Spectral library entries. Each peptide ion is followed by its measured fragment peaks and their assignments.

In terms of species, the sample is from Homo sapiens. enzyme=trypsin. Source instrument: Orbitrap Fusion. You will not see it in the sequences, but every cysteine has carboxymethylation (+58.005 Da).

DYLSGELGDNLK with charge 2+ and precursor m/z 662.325
moz=1045.548; i=336; annotation=y_10
moz=932.467; i=999; annotation=y_9
moz=845.435; i=471; annotation=y_8
moz=788.416; i=164; annotation=y_7
moz=659.373; i=154; annotation=y_6
moz=561.235; i=77
moz=546.288; i=256; annotation=y_5
moz=481.891; i=101
moz=481.813; i=105
moz=392.182; i=135; annotation=b_3
moz=279.097; i=574; annotation=b_2
moz=251.102; i=682; annotation=a_2
moz=173.446; i=525
moz=154.356; i=73
moz=136.075; i=142; annotation=imm Y
moz=120.080; i=147
ID confidence: very strong, 99%